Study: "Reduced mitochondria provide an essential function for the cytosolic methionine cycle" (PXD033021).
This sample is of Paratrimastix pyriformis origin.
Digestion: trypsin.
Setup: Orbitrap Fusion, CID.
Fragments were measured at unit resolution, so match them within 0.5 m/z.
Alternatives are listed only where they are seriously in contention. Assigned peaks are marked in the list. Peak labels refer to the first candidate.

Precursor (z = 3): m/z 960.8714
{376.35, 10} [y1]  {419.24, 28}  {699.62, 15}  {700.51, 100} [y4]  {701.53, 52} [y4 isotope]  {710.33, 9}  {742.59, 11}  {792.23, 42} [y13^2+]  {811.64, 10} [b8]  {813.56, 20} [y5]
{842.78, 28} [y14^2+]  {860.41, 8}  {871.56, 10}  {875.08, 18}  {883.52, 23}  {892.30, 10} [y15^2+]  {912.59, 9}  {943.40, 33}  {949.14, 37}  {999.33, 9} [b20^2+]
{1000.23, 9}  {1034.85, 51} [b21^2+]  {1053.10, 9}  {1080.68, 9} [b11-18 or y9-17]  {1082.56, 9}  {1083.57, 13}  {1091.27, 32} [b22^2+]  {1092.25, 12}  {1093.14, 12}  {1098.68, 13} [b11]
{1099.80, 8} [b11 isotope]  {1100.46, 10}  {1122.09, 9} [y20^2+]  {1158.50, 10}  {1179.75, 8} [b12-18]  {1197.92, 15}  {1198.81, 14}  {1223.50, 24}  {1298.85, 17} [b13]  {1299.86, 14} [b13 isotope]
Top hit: ADLILIATGTEVTPC(cam)VEAAAALPNLK(tmt)
Match confidence: 90%
Alternative assignments: none close
Modifications: carbamidomethylation on C15 and a TMT 6/10/11-plex tag on K26
Molecular formula: C125[13C]4H219N30[15N]O40S
Theoretical neutral mass: 2879.5881 Da
Precursor error: +1.5 ppm
Share of listed intensity explained: 57%
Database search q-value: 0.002
Neutral mass: 2879.592 Da